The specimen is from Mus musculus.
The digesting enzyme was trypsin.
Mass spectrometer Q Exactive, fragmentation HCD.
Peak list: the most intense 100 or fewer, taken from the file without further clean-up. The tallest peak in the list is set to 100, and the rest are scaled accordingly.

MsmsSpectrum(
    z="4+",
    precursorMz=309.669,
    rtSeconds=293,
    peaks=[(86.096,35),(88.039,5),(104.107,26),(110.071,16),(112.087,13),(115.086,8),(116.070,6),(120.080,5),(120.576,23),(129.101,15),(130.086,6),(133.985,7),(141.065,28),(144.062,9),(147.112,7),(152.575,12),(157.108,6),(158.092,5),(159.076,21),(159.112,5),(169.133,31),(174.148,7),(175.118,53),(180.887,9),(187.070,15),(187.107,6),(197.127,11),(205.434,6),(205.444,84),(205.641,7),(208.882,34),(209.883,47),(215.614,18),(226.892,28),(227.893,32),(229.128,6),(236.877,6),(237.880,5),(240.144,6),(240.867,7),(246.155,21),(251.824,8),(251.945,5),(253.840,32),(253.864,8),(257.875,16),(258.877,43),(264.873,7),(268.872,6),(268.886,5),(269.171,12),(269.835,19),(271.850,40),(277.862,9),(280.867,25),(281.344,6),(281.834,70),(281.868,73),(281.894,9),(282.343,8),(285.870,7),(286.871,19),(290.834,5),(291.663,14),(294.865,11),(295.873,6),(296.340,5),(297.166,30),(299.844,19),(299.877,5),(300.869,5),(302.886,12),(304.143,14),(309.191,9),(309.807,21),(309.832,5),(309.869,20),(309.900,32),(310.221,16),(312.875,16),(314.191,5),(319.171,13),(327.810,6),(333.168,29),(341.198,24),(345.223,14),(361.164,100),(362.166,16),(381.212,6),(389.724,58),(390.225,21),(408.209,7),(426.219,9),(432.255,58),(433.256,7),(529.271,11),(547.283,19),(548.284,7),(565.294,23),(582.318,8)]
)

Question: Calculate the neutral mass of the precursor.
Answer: The expression (m/z − 1.00728) × 4 evaluates to 1234.647 Da.

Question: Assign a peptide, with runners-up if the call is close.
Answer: RM[+15.9949]GPPVGGHRR - 99%

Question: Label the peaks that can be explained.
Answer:
361.164: b3
389.724: y7(2+)
175.118: y1
297.166: b3-CH4SO
333.168: a3
341.198: y6(2+)
565.294: y5-NH3
390.225: y7(2+)+i
110.071: imm(H)
362.166: b3+i
291.663: y5(2+)
304.143: b2
112.087: imm(R-NH3)
152.575: b2(2+)
144.062: b2-NH3(2+)
582.318: y5
408.209: int GGHR
157.108: y1-H2O
381.212: y7-NH3(2+)
240.144: b2-CH4SO
158.092: y1-NH3
314.191: y2-NH3

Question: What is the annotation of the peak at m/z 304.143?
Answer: At m/z 304.143: b2, corresponding to the first 2 residues (RM), charge 1+.

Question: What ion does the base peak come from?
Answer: The signal at m/z 361.164 corresponds to b3, namely the first 3 residues (RMG), charge 1+.